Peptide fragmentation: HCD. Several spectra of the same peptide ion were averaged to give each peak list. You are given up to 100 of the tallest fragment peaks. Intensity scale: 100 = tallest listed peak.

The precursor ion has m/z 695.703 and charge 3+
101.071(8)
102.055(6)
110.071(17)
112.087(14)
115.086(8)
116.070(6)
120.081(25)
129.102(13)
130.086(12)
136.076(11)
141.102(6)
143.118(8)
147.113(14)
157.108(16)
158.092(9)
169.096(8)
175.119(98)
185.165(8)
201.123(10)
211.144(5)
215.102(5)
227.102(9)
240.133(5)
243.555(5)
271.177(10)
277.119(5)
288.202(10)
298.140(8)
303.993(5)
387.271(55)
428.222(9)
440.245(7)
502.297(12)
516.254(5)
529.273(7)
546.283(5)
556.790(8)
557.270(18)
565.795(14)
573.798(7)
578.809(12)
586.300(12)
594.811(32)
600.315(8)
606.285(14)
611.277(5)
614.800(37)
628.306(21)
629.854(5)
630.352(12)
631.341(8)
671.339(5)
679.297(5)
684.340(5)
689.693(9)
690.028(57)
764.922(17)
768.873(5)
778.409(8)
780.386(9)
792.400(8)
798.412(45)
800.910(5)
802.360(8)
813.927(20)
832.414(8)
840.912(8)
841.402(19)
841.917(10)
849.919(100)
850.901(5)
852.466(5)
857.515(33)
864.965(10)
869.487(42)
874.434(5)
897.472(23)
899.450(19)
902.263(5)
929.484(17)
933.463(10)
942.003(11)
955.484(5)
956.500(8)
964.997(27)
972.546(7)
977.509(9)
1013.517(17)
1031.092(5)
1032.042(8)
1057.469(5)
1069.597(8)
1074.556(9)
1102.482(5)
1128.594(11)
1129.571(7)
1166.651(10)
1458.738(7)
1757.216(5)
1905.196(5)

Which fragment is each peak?
  102.055 Imm-E
  112.087 Imm-R-NH3
  157.108 y1-H2O
  158.092 y1-NH3
  175.119 y1
  215.102 int. DV
  271.177 y2-NH3
  288.202 y2
  387.271 y3
  428.222 b4
  440.245 b9-H2O++
  502.297 y4
  529.273 a5
  557.270 b5
  586.300 y10-NH3++
  594.811 y10++
  600.315 a6
  606.285 b12-NH3++
  611.277 b6-NH3
  614.800 b12++
  628.306 b6
  631.341 y5
  671.339 b13++
  689.693 precursor-H2O+++
  690.028 precursor-NH3+++
  764.922 y14++
  780.386 b8-H2O
  792.400 b15++
  798.412 b8
  840.912 b16-H2O++
  841.402 b16-NH3++
  841.917 b16-NH3++ M+1
  849.919 b16++
  857.515 y7
  864.965 y16++
  869.487 a9
  897.472 b9
  899.450 b17++
  929.484 y17++
  956.500 y18-NH3++
  964.997 y18++
  977.509 b10-NH3
  1074.556 b11-NH3

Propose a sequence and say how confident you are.
RAEAEALGVPPDLIEDVLR + a sodium ion in place of a proton (+21.982 Da) (site open)
Confidence in the match: near certain, 99%
Other candidates: none

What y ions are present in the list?
y1, y2, y3, y4, y5, y7, y10, y14, y16, y17 and y18.

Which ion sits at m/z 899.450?
At m/z 899.450: b17++, corresponding to the first 17 residues (RAEAEALGVPPDLIEDV), charge 2+.

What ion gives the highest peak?
m/z 849.919 is assigned as b16++, that is, the first 16 residues (RAEAEALGVPPDLIED), charge 2+.

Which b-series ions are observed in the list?
b4, b5, b6, b8, b9, b12, b13, b15, b16 and b17.